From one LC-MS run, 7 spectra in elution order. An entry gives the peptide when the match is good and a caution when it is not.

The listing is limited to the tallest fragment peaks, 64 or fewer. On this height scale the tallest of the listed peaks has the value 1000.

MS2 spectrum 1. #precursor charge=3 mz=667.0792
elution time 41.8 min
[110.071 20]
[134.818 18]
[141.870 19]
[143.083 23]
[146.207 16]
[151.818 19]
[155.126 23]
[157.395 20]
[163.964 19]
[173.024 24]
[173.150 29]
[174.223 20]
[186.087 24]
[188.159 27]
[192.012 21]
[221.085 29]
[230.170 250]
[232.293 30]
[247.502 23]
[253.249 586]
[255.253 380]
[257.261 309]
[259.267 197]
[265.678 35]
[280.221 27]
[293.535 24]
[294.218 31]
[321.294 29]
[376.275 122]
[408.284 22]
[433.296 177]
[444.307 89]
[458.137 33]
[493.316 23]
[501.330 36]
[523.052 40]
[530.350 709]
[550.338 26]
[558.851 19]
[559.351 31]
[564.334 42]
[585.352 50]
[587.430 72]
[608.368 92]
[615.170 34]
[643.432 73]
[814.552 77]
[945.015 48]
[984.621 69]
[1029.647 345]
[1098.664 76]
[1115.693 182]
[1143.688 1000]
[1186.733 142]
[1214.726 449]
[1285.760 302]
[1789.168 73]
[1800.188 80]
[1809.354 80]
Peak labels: 376.275 is y1 +K(tmt), 433.296 is y2 +G, 530.350 is y3 +P, 265.678 is y3^2, 643.432 is y4 +L, 587.430 is b1 +(tmt)-K(tmt), 294.218 is b1^2, 814.552 is b3 +LN, 1029.647 is b5 +TN, 1143.688 is b6 +N, 1214.726 is b7 +A, 1285.760 is b8 +A, 1115.693 is a6, 1186.733 is a7, 143.083 is internal AA, 186.087 is internal NA, 230.170 is tag ion
Rank 1: (tmt)-K(tmt)LNTNNAAALPGK(tmt), probability 99%
Chemical formula: C80[13C]12H158N21[15N]3O24; Calculated mass: 1998.2194 Da; Cleavages seen: 10 of 12; Neutral mass: 1998.216 Da

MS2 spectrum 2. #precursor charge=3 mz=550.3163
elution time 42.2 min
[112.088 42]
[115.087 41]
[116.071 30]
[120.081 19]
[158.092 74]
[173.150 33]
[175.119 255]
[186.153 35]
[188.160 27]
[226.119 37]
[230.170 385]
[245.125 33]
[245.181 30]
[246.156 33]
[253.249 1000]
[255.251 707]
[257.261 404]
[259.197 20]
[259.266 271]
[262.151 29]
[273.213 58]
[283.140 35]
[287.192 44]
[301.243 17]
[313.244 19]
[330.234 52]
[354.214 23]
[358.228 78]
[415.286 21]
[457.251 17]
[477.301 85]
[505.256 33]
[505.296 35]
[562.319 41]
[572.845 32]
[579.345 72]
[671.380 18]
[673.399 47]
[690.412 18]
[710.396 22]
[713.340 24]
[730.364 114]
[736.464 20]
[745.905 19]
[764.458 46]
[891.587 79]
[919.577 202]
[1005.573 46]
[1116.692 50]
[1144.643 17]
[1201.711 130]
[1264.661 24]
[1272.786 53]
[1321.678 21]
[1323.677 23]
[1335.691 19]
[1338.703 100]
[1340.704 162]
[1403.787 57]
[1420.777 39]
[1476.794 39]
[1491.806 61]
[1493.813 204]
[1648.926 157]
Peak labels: 175.119 is y1 +R, 246.156 is y2 +A, 505.256 is y5 +GVC, 730.364 is y7 +PQ, 1144.643 is y9 +GK[+229.1629], 287.192 is b1 +[+229.1629]-G, 358.228 is b2 +A, 505.296 is b3 +F, 562.319 is b4 +G, 919.577 is b5 +K[+229.1629], 572.845 is b7^2 +PQ, 1201.711 is b8 +G, 1403.787 is b10 +VC, 158.092 is y1-NH3, 713.340 is y7-NH3, 259.197 is a1, 330.234 is a2, 477.301 is a3, 891.587 is a5, 1648.926 is parent, 283.140 is internal PQG, 112.088 is imm R-NH3, 120.081 is imm F, 230.170 is tag ion
Rank 1: [+229.1629]-GAFGK[+229.1629]PQGVCAR, probability 90%
Neutral mass: 1647.927 Da

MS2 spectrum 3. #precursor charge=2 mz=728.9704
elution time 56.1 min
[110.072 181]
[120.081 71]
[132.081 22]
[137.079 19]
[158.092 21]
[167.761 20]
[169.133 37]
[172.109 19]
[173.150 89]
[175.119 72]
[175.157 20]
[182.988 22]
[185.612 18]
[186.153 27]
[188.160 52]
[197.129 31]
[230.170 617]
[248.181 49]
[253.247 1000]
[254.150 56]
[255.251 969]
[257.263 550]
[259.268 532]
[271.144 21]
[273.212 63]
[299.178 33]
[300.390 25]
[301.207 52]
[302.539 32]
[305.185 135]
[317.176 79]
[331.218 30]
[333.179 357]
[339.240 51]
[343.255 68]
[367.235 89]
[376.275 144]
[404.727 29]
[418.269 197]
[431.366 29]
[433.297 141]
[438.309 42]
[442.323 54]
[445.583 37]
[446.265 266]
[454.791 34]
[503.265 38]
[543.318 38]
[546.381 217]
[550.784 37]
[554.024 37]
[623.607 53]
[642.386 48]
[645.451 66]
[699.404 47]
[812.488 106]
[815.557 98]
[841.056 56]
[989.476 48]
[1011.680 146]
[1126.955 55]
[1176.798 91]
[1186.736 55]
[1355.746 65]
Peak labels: 376.275 is y1 +K[+229.1629], 433.297 is y2 +G, 546.381 is y3 +I, 645.451 is y4 +V, 815.557 is y6 +GL, 1011.680 is y8 +PV, 333.179 is b1 +[+229.1629]-C, 446.265 is b2 +I, 543.318 is b3 +P, 642.386 is b4 +V, 699.404 is b5 +G, 812.488 is b6 +L, 305.185 is a1, 418.269 is a2, 254.150 is internal PVG, 367.235 is internal IPVG, 230.170 is tag ion
Rank 1: [+229.1629]-CIPVGLVIGK[+229.1629], probability 90%
Source protein: Albumin-1 C (KIW84_011860, A0A9D5GVA4); Neutral mass: 1455.926 Da

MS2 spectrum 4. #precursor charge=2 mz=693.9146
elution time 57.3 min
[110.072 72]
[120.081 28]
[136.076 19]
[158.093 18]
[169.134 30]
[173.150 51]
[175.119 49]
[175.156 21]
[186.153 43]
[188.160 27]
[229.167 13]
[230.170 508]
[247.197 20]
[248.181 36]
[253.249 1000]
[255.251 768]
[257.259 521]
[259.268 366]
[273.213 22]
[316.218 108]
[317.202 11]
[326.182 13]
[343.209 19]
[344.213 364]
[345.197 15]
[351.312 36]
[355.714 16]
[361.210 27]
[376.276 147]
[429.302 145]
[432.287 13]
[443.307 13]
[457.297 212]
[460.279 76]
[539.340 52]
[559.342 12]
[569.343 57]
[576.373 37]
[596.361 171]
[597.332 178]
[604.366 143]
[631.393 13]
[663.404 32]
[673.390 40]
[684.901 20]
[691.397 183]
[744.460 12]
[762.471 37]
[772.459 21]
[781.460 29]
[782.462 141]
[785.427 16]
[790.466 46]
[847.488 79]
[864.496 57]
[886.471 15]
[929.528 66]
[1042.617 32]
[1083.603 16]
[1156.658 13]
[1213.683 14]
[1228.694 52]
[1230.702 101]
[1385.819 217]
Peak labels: 376.276 is y1 +K(tmt), 539.340 is y2 +Y, 596.361 is y3 +G, 782.462 is y5 +SV, 929.528 is y6 +F, 1042.617 is y7 +L, 344.213 is b1 +(tmt)-N, 457.297 is b2 +L, 604.366 is b3 +F, 691.397 is b4 +S, 790.466 is b5 +V, 847.488 is b6 +G, 673.390 is b4-H2O, 772.459 is b5-H2O, 316.218 is a1, 429.302 is a2, 576.373 is a3, 663.404 is a4, 762.471 is a5, 684.901 is parent-NH3^2, 1385.819 is parent, 120.081 is imm F, 136.076 is imm Y, 230.170 is tag ion
Rank 1: (tmt)-NLFSVGYK(tmt) isolated at M+1, probability 99%
Chemical formula: C60[13C]8H106N12[15N]2O16; Calculated mass: 1384.8120 Da; Cleavages seen: 7 of 7; Source protein: 14-3-3 protein 9 (KIW84_056672, A0A9D4X3V0); Neutral mass: 1385.815 Da (M+1 peak)

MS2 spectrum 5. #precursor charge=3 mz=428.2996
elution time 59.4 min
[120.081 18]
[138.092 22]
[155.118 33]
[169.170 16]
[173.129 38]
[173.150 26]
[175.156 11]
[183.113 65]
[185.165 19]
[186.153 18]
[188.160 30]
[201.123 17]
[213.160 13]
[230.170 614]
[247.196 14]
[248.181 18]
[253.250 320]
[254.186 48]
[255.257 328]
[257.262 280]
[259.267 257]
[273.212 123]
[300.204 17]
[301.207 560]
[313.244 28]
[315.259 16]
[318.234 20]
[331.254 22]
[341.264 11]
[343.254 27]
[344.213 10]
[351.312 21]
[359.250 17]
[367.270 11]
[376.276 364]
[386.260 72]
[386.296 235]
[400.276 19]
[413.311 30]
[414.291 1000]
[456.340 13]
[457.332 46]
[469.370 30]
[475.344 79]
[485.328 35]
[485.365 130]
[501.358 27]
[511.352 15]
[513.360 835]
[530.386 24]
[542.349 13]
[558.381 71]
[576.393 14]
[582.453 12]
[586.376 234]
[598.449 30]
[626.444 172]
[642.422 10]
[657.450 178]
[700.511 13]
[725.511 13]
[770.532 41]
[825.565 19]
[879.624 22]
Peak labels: 376.276 is y1 +K(tmt), 475.344 is y2 +V, 558.381 is y3 +T(-h2o), 657.450 is y4 +V, 770.532 is y5 +I, 301.207 is b1 +(tmt)-A, 414.291 is b2 +I, 513.360 is b3 +V, 626.444 is b4 +I, 725.511 is b5 +V, 359.250 is y1-NH3, 457.332 is y2-H2O, 273.212 is a1, 386.296 is a2, 485.365 is a3, 598.449 is a4, 155.118 is internal VT(-h2o)-CO, 183.113 is internal VT(-h2o), 185.165 is internal IV-CO, 213.160 is internal IV, 230.170 is tag ion
Rank 1: (tmt)-AIVIVT(-h2o)VK(tmt), probability 90%
Chemical formula: C56[13C]8H113N11[15N]2O13; Calculated mass: 1281.8790 Da; Cleavages seen: 7 of 7; Source protein: Cupin type-1 domain-containing protein (KIW84_056028, A0A9D4X1R0); Neutral mass: 1281.877 Da

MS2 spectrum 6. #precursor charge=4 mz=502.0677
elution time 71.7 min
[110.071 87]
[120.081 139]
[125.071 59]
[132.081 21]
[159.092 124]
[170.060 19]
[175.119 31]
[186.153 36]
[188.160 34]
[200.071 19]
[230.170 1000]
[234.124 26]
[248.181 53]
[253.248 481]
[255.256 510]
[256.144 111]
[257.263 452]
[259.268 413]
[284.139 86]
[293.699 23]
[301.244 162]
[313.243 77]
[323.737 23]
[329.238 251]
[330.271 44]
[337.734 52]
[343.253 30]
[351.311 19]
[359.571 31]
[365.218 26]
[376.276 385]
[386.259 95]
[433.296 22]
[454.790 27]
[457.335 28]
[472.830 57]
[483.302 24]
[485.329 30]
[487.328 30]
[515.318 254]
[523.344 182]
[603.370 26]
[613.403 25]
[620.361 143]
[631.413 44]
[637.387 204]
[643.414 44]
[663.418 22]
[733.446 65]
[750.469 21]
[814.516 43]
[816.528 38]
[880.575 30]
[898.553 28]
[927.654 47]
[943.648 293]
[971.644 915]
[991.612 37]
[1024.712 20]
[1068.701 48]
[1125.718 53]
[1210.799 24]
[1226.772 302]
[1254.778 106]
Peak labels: 376.276 is y1 +K(tmt), 523.344 is y2 +F, 637.387 is y3 +N, 750.469 is y4 +L, 329.238 is b1 +(tmt)-V, 515.318 is b2 +W, 971.644 is b4 +VK(tmt), 1068.701 is b5 +P, 1254.778 is b6 +W, 620.361 is y3-NH3, 733.446 is y4-NH3, 301.244 is a1, 487.328 is a2, 943.648 is a4, 643.414 is internal WVK(tmt), 120.081 is imm F, 159.092 is imm W, 230.170 is tag ion
Rank 1: (tmt)-VWVK(tmt)PWLNFK(tmt) isolated at M+1, probability 99%
Chemical formula: C92[13C]12H157N18[15N]3O18; Calculated mass: 2003.2329 Da; Cleavages seen: 8 of 9; Neutral mass: 2004.242 Da (M+1 peak)

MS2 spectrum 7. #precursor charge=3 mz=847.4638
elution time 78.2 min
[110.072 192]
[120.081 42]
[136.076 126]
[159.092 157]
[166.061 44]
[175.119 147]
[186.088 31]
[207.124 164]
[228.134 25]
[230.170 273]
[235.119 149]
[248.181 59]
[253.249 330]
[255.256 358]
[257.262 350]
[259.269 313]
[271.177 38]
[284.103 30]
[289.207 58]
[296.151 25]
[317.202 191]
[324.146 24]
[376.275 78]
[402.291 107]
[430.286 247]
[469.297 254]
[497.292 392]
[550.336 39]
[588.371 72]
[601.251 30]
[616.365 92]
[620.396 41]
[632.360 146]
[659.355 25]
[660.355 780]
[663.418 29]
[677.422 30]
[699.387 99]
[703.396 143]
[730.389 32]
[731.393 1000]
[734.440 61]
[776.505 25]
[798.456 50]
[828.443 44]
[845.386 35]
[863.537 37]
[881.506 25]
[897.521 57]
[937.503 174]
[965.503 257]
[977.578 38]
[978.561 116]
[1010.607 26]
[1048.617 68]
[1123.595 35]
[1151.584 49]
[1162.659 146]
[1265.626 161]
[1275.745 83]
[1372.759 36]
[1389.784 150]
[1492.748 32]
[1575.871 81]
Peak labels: 175.119 is y1 +R, 550.336 is y4 +YVI, 663.418 is y5 +L, 776.505 is y6 +L, 863.537 is y7 +S, 977.578 is y8 +N, 1048.617 is y9 +A, 1162.659 is y10 +N, 1275.745 is y11 +I, 1389.784 is y12 +N, 1575.871 is y13 +W, 497.292 is b3 +(tmt)-N(-nh3)GI, 660.355 is b4 +Y, 731.393 is b5 +A, 828.443 is b6 +P, 965.503 is b7 +H, 1151.584 is b8 +W, 1265.626 is b9 +N, 1492.748 is b11 +IN, 271.177 is y2-NH3, 1372.759 is y12-NH3, 469.297 is a3, 632.360 is a4, 703.396 is a5, 937.503 is a7, 1123.595 is a8, 186.088 is internal NA, 207.124 is internal PH-CO, 228.134 is internal NI, 235.119 is internal PH, 296.151 is internal HW-CO, 324.146 is internal HW, 110.072 is imm H, 136.076 is imm Y, 159.092 is imm W, 230.170 is tag ion
Rank 1: (tmt)-N(-nh3)GIYAPHWNINANSLLYVIR, probability 70% or none of these, probability 30%
Neutral mass: 2539.370 Da

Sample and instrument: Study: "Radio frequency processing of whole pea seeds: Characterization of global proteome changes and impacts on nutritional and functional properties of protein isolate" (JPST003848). This one is from Lathyrus oleraceus subsp. oleraceus. Sample details: material: seed protein isolate. Enzymatic digestion was performed using trypsin. Instrument of acquisition: Q Exactive.